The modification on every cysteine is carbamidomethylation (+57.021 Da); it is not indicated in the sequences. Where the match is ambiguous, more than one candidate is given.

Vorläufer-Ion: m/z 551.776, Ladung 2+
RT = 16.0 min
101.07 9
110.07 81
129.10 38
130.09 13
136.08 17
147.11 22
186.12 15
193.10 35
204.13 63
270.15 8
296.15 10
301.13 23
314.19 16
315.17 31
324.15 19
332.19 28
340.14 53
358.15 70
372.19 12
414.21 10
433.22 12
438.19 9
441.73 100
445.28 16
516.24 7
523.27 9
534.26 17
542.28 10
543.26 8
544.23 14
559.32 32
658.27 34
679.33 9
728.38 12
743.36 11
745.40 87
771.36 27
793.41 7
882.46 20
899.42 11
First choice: GYHWNIQGK (confidence 0.99)
PTMs: none; Elemental formula: C51H71N15O13; Share of listed intensity explained: 93%; Species: Vibrio cholerae; Order not shown by the fragments: G1-Y2
Peak labels: 147.11 = y1 +K, 204.13 = y2 +G, 332.19 = y3 +Q, 445.28 = y4 +I, 559.32 = y5 +N, 745.40 = y6 +W, 882.46 = y7 +H, 441.73 = y7^2, 358.15 = b3 +GYH, 544.23 = b4 +W, 658.27 = b5 +N, 771.36 = b6 +I, 899.42 = b7 +Q, 129.10 = y1-H2O, 130.09 = y1-NH3, 186.12 = y2-H2O, 314.19 = y3-H2O, 315.17 = y3-NH3, 728.38 = y6-NH3, 433.22 = y7-NH3^2, 340.14 = b3-H2O, 193.10 = a2, 516.24 = a4, 743.36 = a6, 543.26 = precursor-NH3^2, 296.15 = int. HW-CO, 301.13 = int. YH, 324.15 = int. HW, 414.21 = int. WNI, 438.19 = int. HWN, 101.07 = immonium Q, 110.07 = immonium H, 136.08 = immonium Y

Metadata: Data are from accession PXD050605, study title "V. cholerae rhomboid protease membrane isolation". The material is from Vibrio cholerae O1 biovar El Tor str. N16961. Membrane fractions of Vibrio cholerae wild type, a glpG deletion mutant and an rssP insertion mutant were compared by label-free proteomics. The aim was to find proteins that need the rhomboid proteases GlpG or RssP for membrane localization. Conditions of this sample: strain: N16961; material: membrane fraction; fraction: gel band 10. Digest: trypsin. Spectra were acquired on Orbitrap Fusion Lumos.